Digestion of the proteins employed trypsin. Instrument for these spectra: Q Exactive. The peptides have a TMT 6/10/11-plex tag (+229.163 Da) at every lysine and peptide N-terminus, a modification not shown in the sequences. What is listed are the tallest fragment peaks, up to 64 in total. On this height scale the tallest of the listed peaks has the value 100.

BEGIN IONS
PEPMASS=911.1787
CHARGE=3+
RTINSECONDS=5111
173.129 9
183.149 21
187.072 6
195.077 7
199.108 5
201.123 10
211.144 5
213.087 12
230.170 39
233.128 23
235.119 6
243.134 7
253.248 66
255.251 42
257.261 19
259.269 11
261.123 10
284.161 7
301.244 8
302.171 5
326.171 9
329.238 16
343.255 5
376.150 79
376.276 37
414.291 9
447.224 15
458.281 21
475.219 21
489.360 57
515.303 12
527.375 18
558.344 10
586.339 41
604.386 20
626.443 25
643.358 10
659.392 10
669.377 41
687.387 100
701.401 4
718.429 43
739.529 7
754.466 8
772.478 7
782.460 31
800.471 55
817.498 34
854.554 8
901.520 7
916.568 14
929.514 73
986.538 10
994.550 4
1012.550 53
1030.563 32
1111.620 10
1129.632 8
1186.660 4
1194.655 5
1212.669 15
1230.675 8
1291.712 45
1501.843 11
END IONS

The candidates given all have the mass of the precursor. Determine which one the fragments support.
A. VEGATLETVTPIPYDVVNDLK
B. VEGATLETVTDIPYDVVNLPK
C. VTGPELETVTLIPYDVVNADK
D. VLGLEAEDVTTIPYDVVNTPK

Option A: VEGATLETVTPIPYDVVNDLK. Tally of matched b and y ions: 19 for A, 12 for B, 2 for C and 2 for D.

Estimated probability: 0.99
Fragment matches:
  173.129 int. TV-CO
  183.149 int. PI-CO
  187.072 int. EG
  199.108 int. TP
  201.123 int. TV
  211.144 int. PI
  230.170 intact tag
  233.128 int. PY-CO
  243.134 int. LE
  261.123 int. PY
  284.161 int. TVT-H2O
  301.244 a1
  302.171 int. TVT
  329.238 b1
  376.150 int. PYD
  376.276 y1
  458.281 b2
  475.219 int. PYDV
  489.360 y2
  515.303 b3
  558.344 a4
  586.339 b4
  604.386 y3
  659.392 a5
  669.377 b5-H2O
  687.387 b5
  701.401 y4-NH3
  718.429 y4
  772.478 a6
  782.460 b6-H2O
  800.471 b6
  817.498 y5
  901.520 a7
  916.568 y6
  929.514 b7
  1012.550 b8-H2O
  1030.563 b8
  1111.620 b9-H2O
  1129.632 b9
  1194.655 y8
  1212.669 b10-H2O
  1230.675 b10
  1291.712 y9
  1501.843 y11